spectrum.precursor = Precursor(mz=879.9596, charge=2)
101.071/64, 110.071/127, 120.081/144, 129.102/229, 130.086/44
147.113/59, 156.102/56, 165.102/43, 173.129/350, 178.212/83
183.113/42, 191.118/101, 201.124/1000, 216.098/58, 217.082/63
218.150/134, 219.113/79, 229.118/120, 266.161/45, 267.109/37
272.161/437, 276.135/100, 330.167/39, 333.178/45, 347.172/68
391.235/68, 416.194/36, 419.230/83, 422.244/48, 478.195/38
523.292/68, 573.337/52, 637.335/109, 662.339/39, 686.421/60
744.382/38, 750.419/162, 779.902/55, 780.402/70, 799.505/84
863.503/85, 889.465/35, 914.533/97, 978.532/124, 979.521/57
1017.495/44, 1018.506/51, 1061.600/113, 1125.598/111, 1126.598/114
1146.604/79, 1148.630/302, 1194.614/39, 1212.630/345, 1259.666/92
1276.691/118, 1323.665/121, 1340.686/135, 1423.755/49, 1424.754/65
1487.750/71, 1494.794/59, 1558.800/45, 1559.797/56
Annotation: 201.124 b2; 272.161 b3; 173.129 a2; 1212.630 y10; 1148.630 y10-CH4SO; 129.102 y1-H2O; 750.419 y6; 120.081 immonium F; 1340.686 y11; 978.532 y8; 1323.665 y11-NH3; 229.118 int DI; 1276.691 y11-CH4SO; 1126.598 y9 13C; 1061.600 y9-CH4SO; 1125.598 y9; 637.335 y5; 191.118 int AF-CO; 276.135 int FQ; 914.533 y8-CH4SO; 863.503 y7; 799.505 y7-CH4SO; 419.230 b4; 219.113 int AF; 1487.750 y12; 780.402 y13(2+) 13C; 523.292 y4; 347.172 int AFQ; 391.235 a4; 1424.754 y12-CH4SO 13C; 101.071 immonium Q; 686.421 y6-CH4SO; 1494.794 y13-CH4SO; 147.113 y1; 216.098 int QS; 979.521 y8 13C; 1559.797 y13 13C; 779.902 y13(2+); 573.337 y5-CH4SO; 1423.755 y12-CH4SO; 422.244 y3; 1558.800 y13; 130.086 y1-NH3; 183.113 b2-H2O; 1194.614 y10-H2O; 662.339 y11-NH3(2+); 744.382 y12(2+); 478.195 int QSFD
Best match: SIAFQSFDILNTM[Oxidation]KK
Estimated probability: 99%
Modified residues: oxidation on M13; Molecular formula: C79H127N19O24S; Monoisotopic mass: 1757.9022 Da; Share of listed intensity explained: 86%; Measured neutral mass: 1757.905 Da; Order not fixed by the main ion series: S1-I2, M13-K14

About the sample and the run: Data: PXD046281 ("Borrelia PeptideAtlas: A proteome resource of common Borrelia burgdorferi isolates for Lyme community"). Taxon: Borreliella burgdorferi. Experimental condition: run type: fraction series; strain: B31-5A4; extract: total proteome, high pH reversed-phase fractionation; fraction: fraction 2.